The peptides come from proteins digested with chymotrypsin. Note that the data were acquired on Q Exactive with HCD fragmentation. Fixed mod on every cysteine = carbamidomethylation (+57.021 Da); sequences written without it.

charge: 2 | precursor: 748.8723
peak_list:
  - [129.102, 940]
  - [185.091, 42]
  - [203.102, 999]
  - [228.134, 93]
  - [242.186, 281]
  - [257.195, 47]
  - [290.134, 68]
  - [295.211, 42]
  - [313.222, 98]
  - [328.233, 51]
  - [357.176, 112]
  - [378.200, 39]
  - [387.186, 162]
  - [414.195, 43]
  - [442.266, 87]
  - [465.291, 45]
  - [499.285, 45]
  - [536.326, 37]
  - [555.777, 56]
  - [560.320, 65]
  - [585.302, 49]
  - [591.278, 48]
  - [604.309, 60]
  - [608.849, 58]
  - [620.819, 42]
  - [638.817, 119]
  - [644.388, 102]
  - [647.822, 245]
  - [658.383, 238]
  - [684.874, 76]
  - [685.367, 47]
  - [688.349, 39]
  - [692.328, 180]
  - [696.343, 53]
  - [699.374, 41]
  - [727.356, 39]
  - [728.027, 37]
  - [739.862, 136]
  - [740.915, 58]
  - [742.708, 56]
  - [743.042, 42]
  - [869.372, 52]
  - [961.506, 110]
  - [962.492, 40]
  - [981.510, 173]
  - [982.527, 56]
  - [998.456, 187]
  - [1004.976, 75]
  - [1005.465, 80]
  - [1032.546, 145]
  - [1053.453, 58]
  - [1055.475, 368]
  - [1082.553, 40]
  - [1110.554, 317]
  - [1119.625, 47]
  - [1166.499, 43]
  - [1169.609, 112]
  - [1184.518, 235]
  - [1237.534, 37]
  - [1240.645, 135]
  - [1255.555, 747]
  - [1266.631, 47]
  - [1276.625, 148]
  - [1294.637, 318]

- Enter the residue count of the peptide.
  It has 15 residues.

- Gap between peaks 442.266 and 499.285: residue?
  A residue mass of 57.021, that of glycine (G), matches the observed gap of 57.019.

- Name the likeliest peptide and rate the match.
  {"LKAEGPGRGDEPSPS": "almost certain"}

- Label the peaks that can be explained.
  185.091 [y2-H2O], 203.102 [y2], 242.186 [b2], 290.134 [y3], 295.211 [b3-H2O], 313.222 [b3], 387.186 [y4], 442.266 [b4], 499.285 [b5], 555.777 [b11 2+], 604.309 [b12 2+], 638.817 [b13-H2O 2+], 647.822 [b13 2+], 692.328 [y14 2+], 696.343 [b14 2+], 739.862 [prec-H2O 2+], 981.510 [b10], 998.456 [y10], 1055.475 [y11], 1082.553 [a11], 1110.554 [b11], 1166.499 [y12-H2O], 1184.518 [y12], 1237.534 [y13-H2O], 1255.555 [y13], 1276.625 [b13-H2O], 1294.637 [b13]